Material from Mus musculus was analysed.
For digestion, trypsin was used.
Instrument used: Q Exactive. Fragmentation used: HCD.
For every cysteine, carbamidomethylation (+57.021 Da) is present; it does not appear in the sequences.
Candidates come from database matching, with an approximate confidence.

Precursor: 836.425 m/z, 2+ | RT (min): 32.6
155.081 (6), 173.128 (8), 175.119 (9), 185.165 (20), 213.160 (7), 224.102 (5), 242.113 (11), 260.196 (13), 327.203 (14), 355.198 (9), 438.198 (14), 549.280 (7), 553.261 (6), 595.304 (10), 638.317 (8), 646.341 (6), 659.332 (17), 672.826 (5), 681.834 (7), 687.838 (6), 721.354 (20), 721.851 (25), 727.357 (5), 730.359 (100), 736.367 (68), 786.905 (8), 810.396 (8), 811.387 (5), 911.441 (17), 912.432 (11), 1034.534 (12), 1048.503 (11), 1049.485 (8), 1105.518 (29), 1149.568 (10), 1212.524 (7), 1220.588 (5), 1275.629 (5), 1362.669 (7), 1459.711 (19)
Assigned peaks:
  260.196 y2 +LK
  646.341 y6
  1034.534 y10
  1149.568 y11 +D
  1220.588 y12 +A
  659.332 y13^2 +P
  687.838 y14^2 +G
  736.367 y15^2 +P
  355.198 b4
  638.317 b7 +PAD
  727.357 y15-H2O^2
  173.128 a2
  327.203 a4
  438.198 int PGPAD
Assignment: SIPGPADSSTLAAEDLK (high)
Modifications: none | Theoretical neutral mass: 1670.8363 Da | Intensity explained: 34% | Backbone bonds with an ion: 8 of 16 | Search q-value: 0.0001 | Organism: Mus musculus | Observed mass: 1670.835 Da
Another precursor seems to contribute: VLPSGIGHTTNCFLR (2+, m/z 836.43): y1 175.119, b2 213.160, y4 595.304, y6 810.396, y7 911.441, y8 1048.503, y9 1105.518, y11 1275.629, y13 1459.711